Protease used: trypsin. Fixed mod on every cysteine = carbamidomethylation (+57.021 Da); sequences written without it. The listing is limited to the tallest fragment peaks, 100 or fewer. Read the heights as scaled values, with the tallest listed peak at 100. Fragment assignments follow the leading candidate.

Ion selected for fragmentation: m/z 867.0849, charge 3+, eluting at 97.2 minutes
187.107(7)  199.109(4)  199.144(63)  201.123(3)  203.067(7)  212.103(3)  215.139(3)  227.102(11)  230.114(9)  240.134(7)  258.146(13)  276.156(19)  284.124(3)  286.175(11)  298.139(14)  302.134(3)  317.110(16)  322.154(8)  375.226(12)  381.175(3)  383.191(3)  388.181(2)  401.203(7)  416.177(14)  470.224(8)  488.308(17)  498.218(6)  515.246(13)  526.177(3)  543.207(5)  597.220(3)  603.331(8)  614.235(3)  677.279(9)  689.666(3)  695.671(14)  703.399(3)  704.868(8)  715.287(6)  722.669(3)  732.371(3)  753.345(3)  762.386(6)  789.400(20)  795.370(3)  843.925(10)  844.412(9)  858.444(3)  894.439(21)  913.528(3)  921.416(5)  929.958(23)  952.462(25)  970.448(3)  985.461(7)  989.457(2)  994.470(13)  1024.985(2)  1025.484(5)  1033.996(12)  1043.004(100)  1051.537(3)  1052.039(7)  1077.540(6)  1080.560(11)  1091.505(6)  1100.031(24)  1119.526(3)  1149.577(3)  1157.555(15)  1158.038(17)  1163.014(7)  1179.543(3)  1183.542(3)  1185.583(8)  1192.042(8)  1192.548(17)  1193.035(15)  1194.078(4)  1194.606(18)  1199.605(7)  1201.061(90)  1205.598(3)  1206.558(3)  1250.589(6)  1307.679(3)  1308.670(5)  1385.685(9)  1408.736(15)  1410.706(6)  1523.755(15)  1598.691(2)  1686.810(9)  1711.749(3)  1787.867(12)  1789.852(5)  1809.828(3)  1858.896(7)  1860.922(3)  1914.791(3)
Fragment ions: 276.16 -> y(2) | 375.23 -> y(3) | 488.31 -> y(4) | 603.33 -> y(5) | 732.37 -> y(6) | 789.40 -> y(7) | 952.46 -> y(8) | 1080.56 -> y(9) | 1194.61 -> y(10) | 1307.68 -> y(11) | 1408.74 -> y(12) | 704.87 -> y(12)(2+) | 1523.76 -> y(13) | 762.39 -> y(13)(2+) | 1686.81 -> y(14) | 843.93 -> y(14)(2+) | 1787.87 -> y(15) | 894.44 -> y(15)(2+) | 1858.90 -> y(16) | 929.96 -> y(16)(2+) | 994.47 -> y(17)(2+) | 1043.00 -> y(18)(2+) | 1100.03 -> y(19)(2+) | 1157.56 -> y(20)(2+) | 1201.06 -> y(21)(2+) | 1250.59 -> y(22)(2+) | 199.14 -> b(2) | 286.18 -> b(3) | 401.20 -> b(4) | 515.25 -> b(5) | 258.15 -> y(2)-18 | 985.46 -> y(17)-18(2+) | 1034.00 -> y(18)-18(2+) | 1091.51 -> y(19)-17(2+) | 1192.04 -> y(21)-18(2+) | 1192.55 -> y(21)-17(2+) | 383.19 -> b(4)-18 | 498.22 -> b(5)-17 | 187.11 -> int VS | 199.11 -> int PE-28 | 203.07 -> int SD | 212.10 -> int NP | 215.14 -> int TL | 227.10 -> int PE | 284.12 -> int VSD-18 | 298.14 -> int PEA | 302.13 -> int VSD | 317.11 -> int SDN | 416.18 -> int VSDN | 677.28 -> int PEATYD
Possible sequences: {"VVSDNPEATYDTLNKYGEDLVEK": "99%"}
Modifications: none
Elemental formula: C113H175N27O43
Mass error: -0.3 ppm
Explained intensity: 75%
Order taken from the database: E22-K23